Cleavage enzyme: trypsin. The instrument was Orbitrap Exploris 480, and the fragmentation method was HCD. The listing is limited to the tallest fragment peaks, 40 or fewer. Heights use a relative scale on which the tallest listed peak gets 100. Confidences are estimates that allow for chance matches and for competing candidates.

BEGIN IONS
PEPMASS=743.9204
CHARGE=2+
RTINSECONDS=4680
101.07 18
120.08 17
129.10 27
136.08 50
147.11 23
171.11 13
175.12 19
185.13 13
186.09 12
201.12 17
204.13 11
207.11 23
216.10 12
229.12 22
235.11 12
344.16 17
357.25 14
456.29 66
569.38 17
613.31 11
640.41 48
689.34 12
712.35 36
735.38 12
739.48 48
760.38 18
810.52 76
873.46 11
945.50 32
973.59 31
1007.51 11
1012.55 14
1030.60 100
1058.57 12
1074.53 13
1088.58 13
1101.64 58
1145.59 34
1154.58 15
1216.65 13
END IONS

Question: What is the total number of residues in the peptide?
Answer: 15 amino acid residues.

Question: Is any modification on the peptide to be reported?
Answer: No, nothing to report.

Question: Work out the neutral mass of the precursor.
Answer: 1485.826 Da, found by subtracting 1.00728 from the m/z and multiplying the difference by 2.

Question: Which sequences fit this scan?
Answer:
#1 IGSQAGYAVAIPLAR | 99%

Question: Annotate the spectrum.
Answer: y10 at 1030.60, y8 at 810.52, y4 at 456.29, y11 at 1101.64, imm Y at 136.08, y6 at 640.41, y7 at 739.48, y9 at 973.59, internal-YA-CO at 207.11, y1 at 175.12, imm Q at 101.07, internal-GSQA at 344.16, y5 at 569.38, internal-AI at 185.13, b2 at 171.11, internal-SQ at 216.10, internal-YA at 235.11

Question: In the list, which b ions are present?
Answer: b2.

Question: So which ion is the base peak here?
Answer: The signal at m/z 1030.60 is annotated y10: the last 10 residues (GYAVAIPLAR), charge 1+.

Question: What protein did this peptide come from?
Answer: Lysosomal dipeptide transporter MFSD1 (HMPREF2531_04090, A0A139KXN2, Bacteroides intestinalis), residues 176 to 190; the same sequence is also encoded elsewhere (other genes: 1).

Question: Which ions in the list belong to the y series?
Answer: y1, y4, y5, y6, y7, y8, y9, y10 and y11.